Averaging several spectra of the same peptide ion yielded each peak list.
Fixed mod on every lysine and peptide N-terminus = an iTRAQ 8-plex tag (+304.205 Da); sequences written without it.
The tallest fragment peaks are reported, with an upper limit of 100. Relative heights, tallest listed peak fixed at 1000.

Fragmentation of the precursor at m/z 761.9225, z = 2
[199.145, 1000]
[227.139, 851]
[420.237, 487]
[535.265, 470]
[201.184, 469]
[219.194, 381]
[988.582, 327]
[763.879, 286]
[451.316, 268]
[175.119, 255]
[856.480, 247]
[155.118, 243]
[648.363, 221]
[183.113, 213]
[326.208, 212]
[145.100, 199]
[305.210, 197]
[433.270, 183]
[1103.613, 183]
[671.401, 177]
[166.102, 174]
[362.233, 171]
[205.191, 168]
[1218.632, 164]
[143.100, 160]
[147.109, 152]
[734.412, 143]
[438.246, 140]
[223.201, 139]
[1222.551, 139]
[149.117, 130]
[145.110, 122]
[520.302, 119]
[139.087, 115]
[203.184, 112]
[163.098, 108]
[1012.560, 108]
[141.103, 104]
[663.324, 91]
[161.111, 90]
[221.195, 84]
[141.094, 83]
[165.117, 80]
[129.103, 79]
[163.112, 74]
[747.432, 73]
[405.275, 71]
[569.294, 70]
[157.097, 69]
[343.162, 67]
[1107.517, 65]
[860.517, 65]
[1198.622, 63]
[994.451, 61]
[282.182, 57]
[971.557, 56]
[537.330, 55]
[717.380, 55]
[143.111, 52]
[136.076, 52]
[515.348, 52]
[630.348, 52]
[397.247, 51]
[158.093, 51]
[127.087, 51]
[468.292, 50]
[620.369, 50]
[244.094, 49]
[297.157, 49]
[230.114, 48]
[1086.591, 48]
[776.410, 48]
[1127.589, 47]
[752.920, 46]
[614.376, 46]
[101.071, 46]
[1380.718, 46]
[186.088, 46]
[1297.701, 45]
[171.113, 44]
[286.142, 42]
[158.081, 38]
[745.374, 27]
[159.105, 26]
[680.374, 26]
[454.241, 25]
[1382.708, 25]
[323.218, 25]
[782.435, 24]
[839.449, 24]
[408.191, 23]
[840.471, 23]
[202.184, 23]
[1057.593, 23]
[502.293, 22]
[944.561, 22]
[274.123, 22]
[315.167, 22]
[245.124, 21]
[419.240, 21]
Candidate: DN(+0.98)QIVTLTASR
Conf.: 0.99
Modified residues: deamidation on N2 | Theoretical neutral mass: 1521.8305 Da | Protein: Uncharacterized lipoprotein YajG (yajG, P0ADA5)
Marked peaks: 420.24 [b1], 535.27 [b2], 988.58 [y9], 175.12 [y1], 648.36 [y6], 305.21 [tag ion], 1103.61 [y10], 663.32 [b3], 747.43 [y7], 860.52 [y8], 971.56 [y9-NH3], 630.35 [y6-H2O], 158.09 [y1-NH3], 1086.59 [y10-NH3], 776.41 [b4], 752.92 [p-H2O 2+], 101.07 [immonium Q], 245.12 [y2-NH3]

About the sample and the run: Taxon: Escherichia coli. Method used for fragmentation: HCD.